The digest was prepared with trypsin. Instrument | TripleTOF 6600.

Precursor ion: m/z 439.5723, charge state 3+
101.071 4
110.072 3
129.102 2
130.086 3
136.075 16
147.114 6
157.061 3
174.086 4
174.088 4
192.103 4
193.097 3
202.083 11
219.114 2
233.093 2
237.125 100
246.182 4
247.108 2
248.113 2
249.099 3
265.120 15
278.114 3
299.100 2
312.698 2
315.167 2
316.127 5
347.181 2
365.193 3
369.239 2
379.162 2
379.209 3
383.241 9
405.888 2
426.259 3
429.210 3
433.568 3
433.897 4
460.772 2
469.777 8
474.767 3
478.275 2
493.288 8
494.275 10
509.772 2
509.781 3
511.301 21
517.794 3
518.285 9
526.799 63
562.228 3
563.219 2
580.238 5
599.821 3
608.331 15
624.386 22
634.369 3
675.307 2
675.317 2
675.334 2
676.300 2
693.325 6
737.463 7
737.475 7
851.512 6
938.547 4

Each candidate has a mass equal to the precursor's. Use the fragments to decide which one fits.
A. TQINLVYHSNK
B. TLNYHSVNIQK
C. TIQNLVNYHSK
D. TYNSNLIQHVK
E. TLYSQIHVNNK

TYNSNLIQHVK, labeled D. The matched b and y ions number 2 for A, 3 for B, 2 for C, 18 for D and 2 for E.

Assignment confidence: high, 99%
Interpreted peaks:
| m/z | ion |
|---|---|
| 237.125 | a2 |
| 526.799 | y9(2+) |
| 624.386 | y5 |
| 511.301 | y4 |
| 136.075 | imm(Y) |
| 265.120 | b2 |
| 608.331 | y10(2+) |
| 202.083 | internal-NS |
| 494.275 | y4-NH3 |
| 518.285 | y9-NH3(2+) |
| 383.241 | y3 |
| 469.777 | y8(2+) |
| 493.288 | y4-H2O |
| 737.463 | y6 |
| 147.114 | y1 |
| 693.325 | b6 |
| 851.512 | y7 |
| 580.238 | b5 |
| 316.127 | internal-NSN |
| 101.071 | imm(Q) |
| 246.182 | y2 |
| 174.088 | internal-NS-CO |
| 938.547 | y8 |
| 433.897 | precursor-NH3(3+) |
| 433.568 | precursor-H2O(3+) |
| 278.114 | internal-YN |
| 599.821 | y10-NH3(2+) |
| 429.210 | internal-NSNL |
| 110.072 | imm(H) |
| 426.259 | y7(2+) |
| 562.228 | b5-H2O |
| 379.209 | internal-IQH |
| 517.794 | y9-H2O(2+) |
| 365.193 | internal-QHV |
| 130.086 | y1-NH3 |
| 129.102 | y1-H2O |
| 676.300 | b6-NH3 |
| 478.275 | internal-IQHV |
| 675.307 | b6-H2O |
| 405.888 | y10(3+) |
| 312.698 | y5(2+) |
| 315.167 | internal-SNL |
| 247.108 | b2-H2O |
| 563.219 | b5-NH3 |
| 460.772 | y8-H2O(2+) |
| 369.239 | y6(2+) |
| 379.162 | b3 |